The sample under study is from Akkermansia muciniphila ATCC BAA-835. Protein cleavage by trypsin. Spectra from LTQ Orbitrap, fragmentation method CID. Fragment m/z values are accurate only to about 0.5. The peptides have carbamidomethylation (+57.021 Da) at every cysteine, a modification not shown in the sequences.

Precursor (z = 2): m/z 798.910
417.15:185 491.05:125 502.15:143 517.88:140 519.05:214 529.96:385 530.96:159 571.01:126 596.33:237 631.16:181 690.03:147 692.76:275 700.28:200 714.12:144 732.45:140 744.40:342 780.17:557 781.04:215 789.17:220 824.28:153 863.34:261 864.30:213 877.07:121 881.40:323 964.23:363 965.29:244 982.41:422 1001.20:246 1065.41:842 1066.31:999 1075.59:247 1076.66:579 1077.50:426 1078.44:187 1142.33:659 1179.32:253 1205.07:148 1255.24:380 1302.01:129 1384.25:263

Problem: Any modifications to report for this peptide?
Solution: None to report.

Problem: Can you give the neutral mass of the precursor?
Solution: In daltons, 1595.805, from (m/z − 1.00728) × 2.

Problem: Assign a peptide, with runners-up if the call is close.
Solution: VIELCTGDLGFSSAK
Certainty: 90%

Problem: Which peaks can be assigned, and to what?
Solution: y6 at 596.33; y8 at 824.28; y9 at 881.40; y10 at 982.41; y11 at 1142.33; y12 at 1255.24; y13 at 1384.25; y13 2+ at 692.76; b9 at 1001.20; y9-H2O at 863.34